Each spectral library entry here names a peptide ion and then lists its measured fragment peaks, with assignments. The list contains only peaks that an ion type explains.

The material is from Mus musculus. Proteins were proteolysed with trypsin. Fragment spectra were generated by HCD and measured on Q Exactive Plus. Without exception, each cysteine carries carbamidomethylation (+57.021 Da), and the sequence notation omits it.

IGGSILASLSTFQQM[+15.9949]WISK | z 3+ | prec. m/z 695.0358
- 147.113	30 y1
- 157.134	8 internal LA-28
- 159.092	18 imm W
- 171.077	7 internal ST-18
- 171.113	17 b2
- 173.129	27 internal SI-28
- 183.113	8 internal SI-18
- 185.128	7 internal LA
- 189.087	16 internal ST
- 201.123	27 internal SI
- 216.134	16 y2-18
- 221.128	18 internal TF-28
- 228.134	9 b3
- 234.144	100 y2
- 249.123	8 internal TF
- 258.145	7 internal GSI
- 276.135	18 internal FQ
- 297.155	31 b4-18
- 315.166	35 b4
- 347.231	30 y3
- 400.255	22 a5
- 410.240	31 b5-18
- 428.250	32 b5
- 513.338	9 a6
- 533.305	27 y4
- 541.333	17 b6
- 612.367	9 b7
- 680.342	27 y5
- 681.396	39 b8-18
- 744.402	16 y6-64
- 791.380	24 y6-17
- 808.400	47 y6
- 936.455	42 y7
- 1019.528	8 y8-64
- 1083.528	31 y8
- 1184.576	17 y9
- 1271.604	24 y10
Reliability: high, 95%